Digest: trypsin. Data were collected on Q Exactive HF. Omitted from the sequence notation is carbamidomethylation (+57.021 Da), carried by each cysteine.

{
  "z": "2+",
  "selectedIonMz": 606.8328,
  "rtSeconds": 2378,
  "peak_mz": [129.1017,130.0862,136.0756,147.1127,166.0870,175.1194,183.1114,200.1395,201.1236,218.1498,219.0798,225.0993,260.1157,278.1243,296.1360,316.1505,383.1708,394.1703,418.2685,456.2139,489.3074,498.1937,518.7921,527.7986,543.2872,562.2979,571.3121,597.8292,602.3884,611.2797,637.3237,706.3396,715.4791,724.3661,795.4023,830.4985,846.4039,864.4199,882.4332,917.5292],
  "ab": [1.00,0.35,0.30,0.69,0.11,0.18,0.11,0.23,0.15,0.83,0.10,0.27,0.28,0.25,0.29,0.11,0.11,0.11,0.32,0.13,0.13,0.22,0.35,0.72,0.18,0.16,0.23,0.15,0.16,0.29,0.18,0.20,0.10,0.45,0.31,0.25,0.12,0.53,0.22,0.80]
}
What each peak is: 129.1017 -> y_1-H2O, 218.1498 -> y_2, 917.5292 -> y_9, 527.7986 -> y_10^2+, 147.1127 -> y_1, 864.4199 -> b_9-H2O, 724.3661 -> b_7, 130.0862 -> y_1-NH3, 518.7921 -> y_10-H2O^2+, 418.2685 -> y_4, 795.4023 -> b_8, 296.1360 -> b_3, 611.2797 -> b_6, 225.0993 -> SH internal, 830.4985 -> y_8, 278.1243 -> b_3-H2O, 200.1395 -> y_2-H2O, 571.3121 -> y_11^2+, 882.4332 -> b_9, 498.1937 -> b_5, 602.3884 -> y_6, 201.1236 -> y_2-NH3, 597.8292 -> precursor-H2O^2+, 489.3074 -> y_5, 383.1708 -> b_4, 316.1505 -> SDI internal, 715.4791 -> y_7
Proposed sequence: ASHSDILASIAK
How sure: 0.99
Modified residues: none
Chemical formula: C52H89N15O18
Error: +0.0 ppm
Intensity explained: 81%
Backbone bonds with an ion: 11 of 11
Order taken from the database: none